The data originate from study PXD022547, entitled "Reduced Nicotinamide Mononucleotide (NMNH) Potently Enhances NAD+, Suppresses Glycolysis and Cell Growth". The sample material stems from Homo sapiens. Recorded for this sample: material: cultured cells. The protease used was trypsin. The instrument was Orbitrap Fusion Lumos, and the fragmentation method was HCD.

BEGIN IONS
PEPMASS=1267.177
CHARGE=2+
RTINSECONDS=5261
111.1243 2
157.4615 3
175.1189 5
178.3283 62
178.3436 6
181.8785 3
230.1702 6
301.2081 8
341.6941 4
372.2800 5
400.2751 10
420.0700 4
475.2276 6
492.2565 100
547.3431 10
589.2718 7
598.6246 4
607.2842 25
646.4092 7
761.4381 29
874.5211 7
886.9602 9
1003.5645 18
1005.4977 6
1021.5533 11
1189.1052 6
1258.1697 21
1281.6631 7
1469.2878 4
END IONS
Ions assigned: 175.1189 (y1), 492.2565 (y4), 607.2842 (y5), 886.9602 (y15^2+), 301.2081 (b1), 400.2751 (b2), 547.3431 (b3), 646.4092 (b4), 761.4381 (b5), 874.5211 (b6), 1003.5645 (b7), 1021.5533 (b16^2+), 475.2276 (y4-NH3), 372.2800 (a2), 1258.1697 (p-H2O^2+), 230.1702 (intact tag)
Top hit: [+229.1629]-AVFVDLEPTVIDEIRN[+0.9840]GPYR
Confidence: very strong, 99%
Modified residues: a TMT 6/10/11-plex tag on the N-terminus and deamidation on N16
Chemical formula: C112[13C]4H182N27[15N]O35
Calculated mass: 2532.3427 Da
Bonds covered: 10 of 19
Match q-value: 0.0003
Protein match: Tubulin alpha-4A chain (TUBA4A, P68366)
Residues: 65-84
Species: Homo sapiens
Measured neutral mass: 2532.339 Da
Order not fixed by the main ion series: P8-R15, G17-Y19